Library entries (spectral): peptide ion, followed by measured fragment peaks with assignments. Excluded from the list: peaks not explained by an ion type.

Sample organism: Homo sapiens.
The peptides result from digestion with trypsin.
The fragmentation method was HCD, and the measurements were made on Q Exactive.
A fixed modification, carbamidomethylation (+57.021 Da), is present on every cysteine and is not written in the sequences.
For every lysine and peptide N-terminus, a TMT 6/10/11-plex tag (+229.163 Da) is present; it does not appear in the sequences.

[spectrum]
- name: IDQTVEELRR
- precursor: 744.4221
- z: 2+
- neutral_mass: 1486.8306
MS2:
175.119;100 [y1+]
230.170;91 [whole tag]
458.280;62 [b2+]
735.911;57 [precursor-NH3++]
315.259;29 [a1+]
343.254;28 [b1+]
1313.721;24 [b9+]
735.416;22 [precursor-H2O++]
1044.544;20 [b7+]
915.496;19 [b6+]
687.388;17 [b4+]
1157.620;15 [b8+]
786.454;15 [b5+]
657.366;15 [b9++]
586.340;14 [b3+]
1030.564;12 [y8+]
1016.550;10 [a7+]
158.092;6 [y1-NH3+]
444.304;6 [y3+]
427.279;4 [y3-NH3+]
1013.537;4 [y8-NH3+]
201.123;3 [int. TV]
229.118;3 [int. VE]
Chance of being right: 99%

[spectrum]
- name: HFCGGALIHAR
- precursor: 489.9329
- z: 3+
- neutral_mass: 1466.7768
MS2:
367.229;100 [b1+]
120.081;81 [imm(F)]
230.170;74 [whole tag]
383.215;44 [y3+]
175.119;42 [y1+]
496.299;37 [y4+]
394.689;31 [b5++]
794.464;30 [y8+]
339.234;26 [a1+]
251.150;25 [int. IH]
514.297;23 [b2+]
609.385;22 [y5+]
859.407;22 [b6+]
209.103;19 [int. HA]
246.156;19 [y2+]
223.155;18 [int. IH-CO]
788.370;17 [b5+]
133.043;16 [imm(C(cam))]
486.301;13 [a2+]
831.408;13 [a6+]
737.441;12 [y7+]
192.111;11 [y3++]
680.422;10 [y6+]
337.667;7 [b3++]
275.081;7 [int. CGG]
954.494;7 [y9+]
430.207;6 [b6++]
674.328;6 [b3+]
181.108;6 [int. HA-CO]
479.272;6 [y4-NH3+]
731.350;4 [b4+]
364.235;3 [int. LIH]
777.435;3 [y8-NH3+]
158.092;3 [y1-NH3+]
257.652;3 [b2++]
972.487;3 [b7+]
760.379;2 [a5+]
248.653;2 [y4++]
Chance of being right: 99%

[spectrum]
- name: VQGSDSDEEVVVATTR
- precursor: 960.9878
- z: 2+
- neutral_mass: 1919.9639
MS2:
230.170;100 [whole tag]
329.238;55 [b1+]
301.244;44 [a1+]
1176.519;33 [b9+]
716.376;33 [b5+]
1205.602;30 [y11+]
457.297;28 [b2+]
1003.541;25 [y9+]
918.435;22 [b7+]
175.119;21 [y1+]
1464.676;19 [y14+]
1575.714;16 [y15-NH3+]
1276.591;15 [b10+ M+1]
448.251;13 [y4+]
745.454;13 [y7+]
1275.588;13 [b10+]
1047.481;11 [b8+]
1593.748;10 [y15+ M+1]
547.319;10 [y5+]
952.482;10 [precursor-NH3++]
874.502;9 [y8+]
1375.661;9 [b11+ M+1]
601.351;8 [b4+]
158.092;8 [y1-NH3+]
514.318;8 [b3+]
259.139;7 [y2-NH3+]
1374.663;7 [b11+]
276.166;6 [y2+]
1592.734;6 [y15+]
985.531;6 [y9-H2O+]
429.301;4 [a2+]
951.986;4 [precursor-H2O++]
259.092;4 [int. EE]
1408.675;4 [y13+ M+1]
573.356;3 [a4+]
1320.620;3 [y12+]
1356.654;3 [b11-H2O+]
374.120;3 [int. DEE]
646.386;3 [y6+]
377.214;3 [y3+]
1187.586;3 [y11-H2O+]
803.410;3 [b6+]
1407.663;3 [y13+]
360.187;3 [y3-NH3+]
1118.565;3 [y10+]
1247.586;2 [a10+]
431.227;2 [y4-NH3+]
245.076;2 [int. DE]
229.118;1 [int. EV]
Chance of being right: 99%

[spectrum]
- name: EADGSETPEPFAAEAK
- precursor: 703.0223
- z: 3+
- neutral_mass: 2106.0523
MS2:
447.313;100 [y2+]
376.276;96 [y1+]
230.170;82 [whole tag]
217.134;78 [int. PF-CO]
718.430;71 [y5+]
818.373;71 [b6+]
647.393;67 [y4+]
919.420;64 [b7+]
576.355;63 [y3+]
545.277;63 [b3+]
1145.516;56 [b9+]
245.128;49 [int. PF]
316.165;41 [int. PFA]
227.103;37 [int. PE]
689.330;36 [b5+]
901.408;35 [b7-H2O+]
962.549;33 [y7+]
602.298;27 [b4+]
359.212;23 [b1+]
199.108;21 [int. TP]
865.498;21 [y6+]
1117.522;20 [a9+]
891.427;19 [a7+]
430.249;17 [b2+]
661.337;16 [a5+]
790.377;15 [a6+]
558.344;15 [y3-H2O+]
671.318;14 [b5-H2O+]
120.081;13 [imm(F)]
387.203;11 [int. PFAA]
430.285;9 [y2-NH3+]
1127.506;9 [b9-H2O+]
800.360;6 [b6-H2O+]
516.246;5 [int. PFAAE]
481.778;5 [y7++]
324.156;5 [int. PEP]
402.254;3 [a2+]
219.112;3 [int. FA]
201.087;3 [int. AE]
173.092;3 [int. AE-CO]
331.217;2 [a1+]
Chance of being right: 99%

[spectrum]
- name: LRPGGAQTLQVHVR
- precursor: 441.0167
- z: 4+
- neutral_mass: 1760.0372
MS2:
455.277;100 [b7++]
505.801;63 [b8++]
175.119;54 [y1+]
411.246;52 [y3+]
391.247;47 [b6++]
510.315;46 [y4+]
638.372;42 [y5+]
237.134;36 [int. VH]
230.170;35 [whole tag]
274.187;34 [y2+]
496.796;26 [b8-H2O++]
621.345;23 [y5-NH3+]
206.126;21 [y3++]
562.345;19 [b9++]
394.220;18 [y3-NH3+]
209.140;13 [int. VH-CO]
751.459;12 [y6+]
693.424;12 [b5-NH3+]
626.371;10 [b10++]
355.728;10 [b5++]
764.462;9 [b6-NH3+]
365.193;9 [int. QVH]
909.547;8 [b7+]
982.600;7 [a8+]
482.329;7 [b2-NH3+]
781.488;6 [b6+]
257.159;4 [y2-NH3+]
158.092;4 [y1-NH3+]
347.215;4 [b5-NH3++]
493.290;3 [y4-NH3+]
881.551;3 [a7+]
1010.599;3 [b8+]
1123.678;3 [b9+]
336.204;3 [int. VHV]
311.177;3 [y5-NH3++]
753.494;3 [a6+]
343.255;3 [b1+]
992.580;3 [b8-H2O+]
446.765;2 [b7-NH3++]
636.403;2 [b4-NH3+]
318.705;2 [b4-NH3++]
Chance of being right: 99%

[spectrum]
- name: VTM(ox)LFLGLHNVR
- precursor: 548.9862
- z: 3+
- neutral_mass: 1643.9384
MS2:
577.322;100 [b3+]
695.395;100 [y6+]
120.081;96 [imm(F)]
690.406;58 [b4+]
808.479;56 [y7+]
513.323;47 [b3-CH4SO+]
430.286;45 [b2+]
525.289;44 [y4+]
626.407;40 [b4-CH4SO+]
412.276;34 [b2-H2O+]
230.170;31 [whole tag]
263.148;25 [y4++]
388.230;24 [y3+]
175.119;23 [y1+]
662.410;21 [a4+]
773.477;21 [b5-CH4SO+]
329.239;19 [b1+]
955.546;17 [y8+]
837.474;16 [b5+]
252.109;16 [int. HN]
308.172;13 [int. GLH]
508.263;12 [y4-NH3+]
638.373;12 [y5+]
348.201;10 [y6++]
274.187;9 [y2+]
422.214;8 [int. GLHN]
943.583;8 [b7-CH4SO+]
521.282;8 [int. M(ox)LFL]
371.204;8 [y3-NH3+]
301.244;8 [a1+]
678.368;7 [y6-NH3+]
233.165;7 [int. LF-CO]
404.742;5 [y7++]
559.311;5 [b3-H2O+]
251.150;5 [int. LH]
351.178;4 [int. HNV]
186.124;4 [int. NV-CO]
791.454;4 [y7-NH3+]
214.119;4 [int. NV]
402.291;4 [a2+]
421.256;4 [int. LGLH]
158.092;3 [y1-NH3+]
1007.581;3 [b7+]
261.160;3 [int. LF]
1068.634;3 [y9+]
365.193;3 [int. LHN]
319.690;3 [y5++]
318.182;3 [int. FLG]
Chance of being right: 99%